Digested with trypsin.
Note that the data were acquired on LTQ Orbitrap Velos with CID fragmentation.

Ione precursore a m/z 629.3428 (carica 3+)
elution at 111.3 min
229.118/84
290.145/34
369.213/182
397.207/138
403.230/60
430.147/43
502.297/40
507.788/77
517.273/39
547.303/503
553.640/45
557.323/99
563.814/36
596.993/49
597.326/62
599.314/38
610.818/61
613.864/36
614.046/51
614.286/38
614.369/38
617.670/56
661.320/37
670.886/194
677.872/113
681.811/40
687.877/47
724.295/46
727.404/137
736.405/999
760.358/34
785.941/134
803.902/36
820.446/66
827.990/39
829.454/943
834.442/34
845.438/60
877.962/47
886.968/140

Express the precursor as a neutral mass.
Result 1885.007 Da; calc: (m/z − 1.00728) × 3.

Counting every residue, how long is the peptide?
Length: 17 residues.

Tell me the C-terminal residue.
That is arginine (R).

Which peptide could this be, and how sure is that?
LDSVMNLVGELVLGRN[Deamidated]R
Assignment confidence: 98%

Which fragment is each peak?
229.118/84 b2
290.145/34 y2
369.213/182 ?
397.207/138 b4-18
403.230/60 ?
430.147/43 ?
502.297/40 ?
507.788/77 y9^2
517.273/39 ?
547.303/503 ?
553.640/45 ?
557.323/99 y10^2
563.814/36 ?
596.993/49 ?
597.326/62 ?
599.314/38 ?
610.818/61 ?
613.864/36 y11^2
614.046/51 ?
614.286/38 ?
614.369/38 y11^2+i
617.670/56 ?
661.320/37 ?
670.886/194 y12^2
677.872/113 ?
681.811/40 ?
687.877/47 ?
724.295/46 ?
727.404/137 y13-18^2
736.405/999 y13^2
760.358/34 ?
785.941/134 y14^2
803.902/36 ?
820.446/66 y15-18^2
827.990/39 ?
829.454/943 y15^2
834.442/34 ?
845.438/60 ?
877.962/47 y16-18^2
886.968/140 y16^2

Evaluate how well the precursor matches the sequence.
m/z (calc) = 629.3437; error = -1.4 ppm.